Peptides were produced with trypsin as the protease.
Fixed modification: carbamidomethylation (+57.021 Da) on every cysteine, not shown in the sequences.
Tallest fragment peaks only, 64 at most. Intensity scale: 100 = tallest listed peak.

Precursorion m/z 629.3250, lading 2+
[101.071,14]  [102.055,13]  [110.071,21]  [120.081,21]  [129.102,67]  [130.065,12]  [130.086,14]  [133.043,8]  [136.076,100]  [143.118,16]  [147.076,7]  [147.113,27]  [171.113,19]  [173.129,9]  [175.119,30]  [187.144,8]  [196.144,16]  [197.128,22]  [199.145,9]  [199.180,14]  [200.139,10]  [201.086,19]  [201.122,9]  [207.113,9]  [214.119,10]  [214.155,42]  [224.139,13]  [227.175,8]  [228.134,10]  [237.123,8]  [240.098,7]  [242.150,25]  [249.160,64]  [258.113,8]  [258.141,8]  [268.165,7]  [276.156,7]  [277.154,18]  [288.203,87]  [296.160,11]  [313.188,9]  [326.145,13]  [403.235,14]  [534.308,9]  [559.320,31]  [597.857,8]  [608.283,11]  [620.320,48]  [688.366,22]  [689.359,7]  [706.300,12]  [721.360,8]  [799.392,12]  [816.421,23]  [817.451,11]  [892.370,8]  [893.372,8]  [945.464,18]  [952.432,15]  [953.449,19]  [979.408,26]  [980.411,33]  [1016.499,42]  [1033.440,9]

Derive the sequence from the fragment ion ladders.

In neutral form, the 2+ precursor at m/z 629.3250 has a mass of 1256.635 Da.

Reading the y ions from the C-terminus, with water plus a proton (19.018) as the start:
y1 175.119: +156.101 = R
y2 288.203: +113.084 = L/I
y3 403.235: +115.032 = D
y(n) 559.320: +156.085 = possibly R, or G + V
y(n) 688.366: +129.046 = E
y(n) 816.421: +128.055 = Q
y(n) 945.464: +129.043 = E
y(n) 1016.499: +71.035 = A
Spacing between the final y ion and MH+: 241.14 = possibly L/I + Q

b series | from N-terminus | start H+ (1.007):
b2 242.150: +241.143 = possibly L/I + Q
b3 313.188: +71.038 = A

So far the sequence reads <241.143>AEQE<156.085>DLR, with masses in place of the unread parts. L = Leu or Ile.

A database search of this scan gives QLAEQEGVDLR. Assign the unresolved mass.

The gap of 241.143 is QL, calculated 241.143.
The gap of 156.085 is GV, calculated 156.090.
Peptide mass: 1256.636 Da (calculated).

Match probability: 0.99
Identified fragments: a1 at 101.071; imm(E) at 102.055; y1 at 175.119; a2 at 214.155; b2-H2O at 224.139; b2 at 242.150; y2 at 288.203; b3-NH3 at 296.160; b3 at 313.188; y3 at 403.235; y5 at 559.320; p-H2O++ at 620.320; y6 at 688.366; y7-NH3 at 799.392; y7 at 816.421; y8 at 945.464; b9-H2O at 952.432; y9 at 1016.499